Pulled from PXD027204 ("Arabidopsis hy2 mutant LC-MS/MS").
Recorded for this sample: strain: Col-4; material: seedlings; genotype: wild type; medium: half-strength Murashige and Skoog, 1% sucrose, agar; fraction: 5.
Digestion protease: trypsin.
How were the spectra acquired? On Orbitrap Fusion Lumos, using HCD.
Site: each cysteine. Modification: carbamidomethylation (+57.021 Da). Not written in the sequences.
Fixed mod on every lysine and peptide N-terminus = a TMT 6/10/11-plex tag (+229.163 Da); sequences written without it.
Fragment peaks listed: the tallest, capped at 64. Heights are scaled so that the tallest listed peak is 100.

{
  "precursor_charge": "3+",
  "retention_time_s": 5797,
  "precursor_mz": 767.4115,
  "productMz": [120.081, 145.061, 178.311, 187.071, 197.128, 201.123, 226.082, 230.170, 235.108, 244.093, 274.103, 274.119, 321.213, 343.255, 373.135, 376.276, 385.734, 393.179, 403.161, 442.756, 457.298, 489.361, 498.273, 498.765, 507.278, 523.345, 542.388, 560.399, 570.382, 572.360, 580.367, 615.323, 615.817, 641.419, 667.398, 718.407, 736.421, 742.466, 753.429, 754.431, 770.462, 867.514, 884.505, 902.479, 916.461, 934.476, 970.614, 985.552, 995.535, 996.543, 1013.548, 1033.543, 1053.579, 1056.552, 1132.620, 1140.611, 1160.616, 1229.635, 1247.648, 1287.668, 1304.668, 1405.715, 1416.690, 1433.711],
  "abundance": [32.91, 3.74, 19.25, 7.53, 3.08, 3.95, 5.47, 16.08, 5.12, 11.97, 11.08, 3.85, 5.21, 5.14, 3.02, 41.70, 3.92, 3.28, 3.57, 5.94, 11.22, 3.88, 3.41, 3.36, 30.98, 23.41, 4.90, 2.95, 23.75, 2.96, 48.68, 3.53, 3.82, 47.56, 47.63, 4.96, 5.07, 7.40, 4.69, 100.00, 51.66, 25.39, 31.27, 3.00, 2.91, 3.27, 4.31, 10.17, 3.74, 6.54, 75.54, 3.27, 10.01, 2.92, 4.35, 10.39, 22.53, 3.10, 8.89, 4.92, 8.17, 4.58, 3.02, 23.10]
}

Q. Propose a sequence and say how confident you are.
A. LNLAENEFSGEISSGFK - 0.99

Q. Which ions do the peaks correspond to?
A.
120.081 → imm(F)
145.061 → int(SG)
187.071 → int(GE)
201.123 → int(IS)
226.082 → int(EN-18)
230.170 → cleaved tag
235.108 → int(FS)
244.093 → int(EN)
274.103 → int(SGE)
343.255 → b1
373.135 → int(ENE)
376.276 → y1
457.298 → b2
523.345 → y2
542.388 → a3
570.382 → b3
580.367 → y3
641.419 → b4
667.398 → y4
736.421 → y5-18
742.466 → a5
753.429 → b5-17
754.431 → y5
770.462 → b5
867.514 → y6
884.505 → b6
985.552 → a7
995.535 → b7-18
1013.548 → b7
1053.579 → y8
1132.620 → a8
1140.611 → y9
1160.616 → b8
1229.635 → b9-18
1247.648 → b9
1304.668 → b10
1405.715 → a11
1416.690 → b11-17
1433.711 → b11

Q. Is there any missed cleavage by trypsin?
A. The peptide contains none.